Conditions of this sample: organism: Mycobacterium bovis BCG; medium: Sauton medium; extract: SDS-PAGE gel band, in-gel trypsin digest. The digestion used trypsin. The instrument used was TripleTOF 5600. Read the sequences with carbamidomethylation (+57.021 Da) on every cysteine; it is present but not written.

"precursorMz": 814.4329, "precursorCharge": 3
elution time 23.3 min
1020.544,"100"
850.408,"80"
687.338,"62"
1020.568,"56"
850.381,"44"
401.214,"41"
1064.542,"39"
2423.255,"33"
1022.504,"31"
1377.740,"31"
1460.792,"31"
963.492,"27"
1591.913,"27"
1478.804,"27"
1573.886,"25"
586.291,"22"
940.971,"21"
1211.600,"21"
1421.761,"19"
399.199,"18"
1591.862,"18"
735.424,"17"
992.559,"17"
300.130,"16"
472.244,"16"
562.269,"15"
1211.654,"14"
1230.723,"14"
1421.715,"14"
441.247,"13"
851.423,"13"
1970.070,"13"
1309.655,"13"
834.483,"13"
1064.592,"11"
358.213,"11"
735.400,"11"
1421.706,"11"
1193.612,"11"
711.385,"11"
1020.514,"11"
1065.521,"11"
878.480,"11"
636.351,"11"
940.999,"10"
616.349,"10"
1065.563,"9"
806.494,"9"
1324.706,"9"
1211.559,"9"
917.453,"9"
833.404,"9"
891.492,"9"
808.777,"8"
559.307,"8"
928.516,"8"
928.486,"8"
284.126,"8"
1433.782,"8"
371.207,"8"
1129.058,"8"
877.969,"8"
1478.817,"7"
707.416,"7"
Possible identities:
#1 RPGEPVVVGEPLFTLYTNAPER (confidence 0.99)
Modified residues: none
Formula: C111H173N29O33
Calculated mass: 2440.2751 Da
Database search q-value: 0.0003
Measured neutral mass: 2440.277 Da
Order not fixed by the main ion series: R1-V6, P20-R22
Annotation:
  284.13 int PGE
  358.21 int PLF
  401.21 y3
  472.24 y4
  559.31 b11^2+
  586.29 y5
  636.35 b6
  687.34 y6
  707.42 a7
  711.39 y12^2+
  735.40 int PLFTLY
  735.42 b7
  806.49 a8
  808.78 precursor-NH3^3+
  833.40 y7-NH3
  834.48 b8
  850.41 y7
  851.42 y7 iso1
  877.97 b16^2+
  878.48 b16^2+ iso1
  891.49 b9
  928.52 b17^2+
  963.49 y8
  992.56 y18-H2O^2+
  1020.54 b10
  1064.54 y9
  1065.56 y9 iso1
  1193.61 y10-H2O
  1211.60 y10
  1230.72 b12
  1324.71 y11
  1377.74 b13
  1421.76 y12
  1460.79 b14-H2O
  1478.80 b14
  1573.89 b15-H2O
  1591.86 b15
  1970.07 b18